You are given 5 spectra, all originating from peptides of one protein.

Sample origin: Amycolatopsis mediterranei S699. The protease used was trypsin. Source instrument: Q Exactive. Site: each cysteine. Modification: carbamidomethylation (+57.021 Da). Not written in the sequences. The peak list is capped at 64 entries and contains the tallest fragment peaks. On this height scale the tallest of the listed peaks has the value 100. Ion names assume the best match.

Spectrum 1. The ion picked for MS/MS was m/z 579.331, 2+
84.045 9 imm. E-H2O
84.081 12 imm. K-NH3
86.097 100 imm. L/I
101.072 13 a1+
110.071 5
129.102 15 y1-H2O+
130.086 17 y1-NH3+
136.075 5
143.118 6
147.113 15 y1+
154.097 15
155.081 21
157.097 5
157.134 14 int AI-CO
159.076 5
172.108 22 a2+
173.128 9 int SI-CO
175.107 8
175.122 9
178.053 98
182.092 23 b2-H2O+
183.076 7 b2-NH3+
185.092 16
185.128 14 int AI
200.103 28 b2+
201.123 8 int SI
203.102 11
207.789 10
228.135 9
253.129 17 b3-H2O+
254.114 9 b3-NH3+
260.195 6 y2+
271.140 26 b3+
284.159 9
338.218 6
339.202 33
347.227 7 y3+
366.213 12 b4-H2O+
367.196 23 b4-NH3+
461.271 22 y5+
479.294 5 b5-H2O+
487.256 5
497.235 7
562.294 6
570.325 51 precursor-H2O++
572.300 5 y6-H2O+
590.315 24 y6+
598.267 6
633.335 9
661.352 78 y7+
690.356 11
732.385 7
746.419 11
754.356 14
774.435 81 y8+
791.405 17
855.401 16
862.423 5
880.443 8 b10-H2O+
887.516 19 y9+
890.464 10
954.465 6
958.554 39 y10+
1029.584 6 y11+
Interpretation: QAAILAEGGSIK - 0.99

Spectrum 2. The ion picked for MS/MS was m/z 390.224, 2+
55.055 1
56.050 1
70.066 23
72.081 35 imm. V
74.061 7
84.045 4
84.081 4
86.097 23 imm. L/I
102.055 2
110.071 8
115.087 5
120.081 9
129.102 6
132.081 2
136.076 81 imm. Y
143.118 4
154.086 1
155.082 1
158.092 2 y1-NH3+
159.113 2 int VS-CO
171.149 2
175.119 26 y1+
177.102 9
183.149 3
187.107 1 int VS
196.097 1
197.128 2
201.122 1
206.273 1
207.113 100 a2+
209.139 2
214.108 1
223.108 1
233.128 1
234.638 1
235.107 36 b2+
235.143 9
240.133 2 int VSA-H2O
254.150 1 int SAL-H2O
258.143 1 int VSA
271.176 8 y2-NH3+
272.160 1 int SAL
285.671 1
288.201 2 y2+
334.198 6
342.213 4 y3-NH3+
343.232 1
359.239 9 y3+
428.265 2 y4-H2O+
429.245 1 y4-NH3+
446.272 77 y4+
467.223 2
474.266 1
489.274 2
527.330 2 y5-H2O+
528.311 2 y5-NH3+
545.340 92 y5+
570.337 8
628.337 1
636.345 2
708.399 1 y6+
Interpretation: AYVSALR - 0.99

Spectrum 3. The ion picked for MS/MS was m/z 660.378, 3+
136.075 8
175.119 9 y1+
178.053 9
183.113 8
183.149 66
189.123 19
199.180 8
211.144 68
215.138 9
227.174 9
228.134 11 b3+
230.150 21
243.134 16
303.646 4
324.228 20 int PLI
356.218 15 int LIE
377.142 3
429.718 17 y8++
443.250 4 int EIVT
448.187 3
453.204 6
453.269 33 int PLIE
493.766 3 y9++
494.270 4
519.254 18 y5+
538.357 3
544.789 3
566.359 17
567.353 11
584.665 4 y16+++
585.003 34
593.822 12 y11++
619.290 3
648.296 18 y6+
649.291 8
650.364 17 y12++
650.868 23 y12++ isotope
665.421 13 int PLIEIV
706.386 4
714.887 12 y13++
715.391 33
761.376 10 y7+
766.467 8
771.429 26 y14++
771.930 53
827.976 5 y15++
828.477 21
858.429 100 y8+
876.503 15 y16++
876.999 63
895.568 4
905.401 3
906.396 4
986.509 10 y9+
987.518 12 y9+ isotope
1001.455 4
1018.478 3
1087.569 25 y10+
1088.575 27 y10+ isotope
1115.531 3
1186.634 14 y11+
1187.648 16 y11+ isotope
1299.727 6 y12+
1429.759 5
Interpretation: AGVPLIEIVTKPIEGTGER - 0.99

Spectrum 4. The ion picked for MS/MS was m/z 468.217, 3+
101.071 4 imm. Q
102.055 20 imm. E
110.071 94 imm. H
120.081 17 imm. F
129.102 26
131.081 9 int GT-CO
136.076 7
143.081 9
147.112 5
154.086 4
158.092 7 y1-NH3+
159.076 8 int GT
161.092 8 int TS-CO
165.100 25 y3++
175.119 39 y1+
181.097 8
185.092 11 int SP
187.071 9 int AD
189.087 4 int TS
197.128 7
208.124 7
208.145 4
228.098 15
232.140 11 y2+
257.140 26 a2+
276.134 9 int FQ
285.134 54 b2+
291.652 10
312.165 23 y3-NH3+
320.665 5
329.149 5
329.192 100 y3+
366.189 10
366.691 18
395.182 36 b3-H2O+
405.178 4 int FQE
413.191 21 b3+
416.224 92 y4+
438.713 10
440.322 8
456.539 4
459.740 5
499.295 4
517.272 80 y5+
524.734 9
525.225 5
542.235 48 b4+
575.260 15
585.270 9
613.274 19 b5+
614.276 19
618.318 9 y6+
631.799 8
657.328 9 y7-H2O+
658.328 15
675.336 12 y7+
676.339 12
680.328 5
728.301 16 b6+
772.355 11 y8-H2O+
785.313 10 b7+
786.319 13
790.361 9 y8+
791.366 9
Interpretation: HFQEADGTTSPGR - 0.99

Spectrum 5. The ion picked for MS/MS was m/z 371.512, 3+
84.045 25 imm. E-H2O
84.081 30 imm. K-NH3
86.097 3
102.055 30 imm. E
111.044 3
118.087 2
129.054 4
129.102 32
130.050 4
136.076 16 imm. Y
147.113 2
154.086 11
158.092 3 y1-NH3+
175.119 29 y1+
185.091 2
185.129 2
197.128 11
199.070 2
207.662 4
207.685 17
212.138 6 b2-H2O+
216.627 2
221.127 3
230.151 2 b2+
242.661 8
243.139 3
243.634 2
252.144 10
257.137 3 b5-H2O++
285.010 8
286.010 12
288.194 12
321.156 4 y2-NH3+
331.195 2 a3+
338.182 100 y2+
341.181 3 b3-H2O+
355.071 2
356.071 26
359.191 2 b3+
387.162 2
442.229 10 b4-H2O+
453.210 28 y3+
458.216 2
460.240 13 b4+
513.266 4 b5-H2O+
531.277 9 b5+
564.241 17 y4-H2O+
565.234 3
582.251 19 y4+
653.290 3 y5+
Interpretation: TKETAEDYR - 0.98

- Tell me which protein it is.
  Aspartyl/glutamyl-tRNA(Asn/Gln) amidotransferase subunit B (gatB, A0A9R0NT65).

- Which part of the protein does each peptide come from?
  AGVPLIEIVTKPIEGTGER (165-183), AYVSALR (190-196), QAAILAEGGSIK (256-267), HFQEADGTTSPGR (272-284), TKETAEDYR (285-293).

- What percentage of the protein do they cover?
  60 of 498 residues covered (12%).